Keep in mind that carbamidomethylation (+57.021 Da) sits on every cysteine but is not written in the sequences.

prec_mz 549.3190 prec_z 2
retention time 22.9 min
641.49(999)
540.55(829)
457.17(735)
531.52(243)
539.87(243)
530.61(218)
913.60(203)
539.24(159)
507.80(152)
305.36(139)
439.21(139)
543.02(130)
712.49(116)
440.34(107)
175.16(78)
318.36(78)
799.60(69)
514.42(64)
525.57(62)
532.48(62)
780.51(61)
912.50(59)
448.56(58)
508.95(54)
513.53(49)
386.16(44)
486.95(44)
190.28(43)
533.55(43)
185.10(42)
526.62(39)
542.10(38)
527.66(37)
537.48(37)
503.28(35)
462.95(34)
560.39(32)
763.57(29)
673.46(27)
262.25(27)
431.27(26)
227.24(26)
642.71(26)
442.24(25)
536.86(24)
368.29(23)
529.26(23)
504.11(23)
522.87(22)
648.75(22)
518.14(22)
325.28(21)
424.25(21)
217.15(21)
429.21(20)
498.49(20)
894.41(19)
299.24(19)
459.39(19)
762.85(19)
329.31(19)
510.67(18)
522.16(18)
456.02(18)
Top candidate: LANSAPLINGK (99%)
Elemental formula: C48H84N14O15 | Bonds covered: 6 of 10 | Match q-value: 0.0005 | Residues whose order the peaks leave open: L1-A2, P6-L7, N9-K11
Peak labels:
y6	641.49
prec-H2O++	540.55
y9++ or b5	457.17
y9	913.60
b5-H2O	439.21
y7	712.49
y3	318.36
y8	799.60
b8	780.51
b8-NH3	763.57
y4	431.27
b4-H2O	368.29
b3	299.24

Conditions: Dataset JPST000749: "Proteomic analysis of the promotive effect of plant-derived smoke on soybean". Experimental condition: organism: Glycine max (soybean). Digestion enzyme: trypsin. Source instrument: LTQ Orbitrap. The fragment scans are low resolution (about ±0.5 m/z).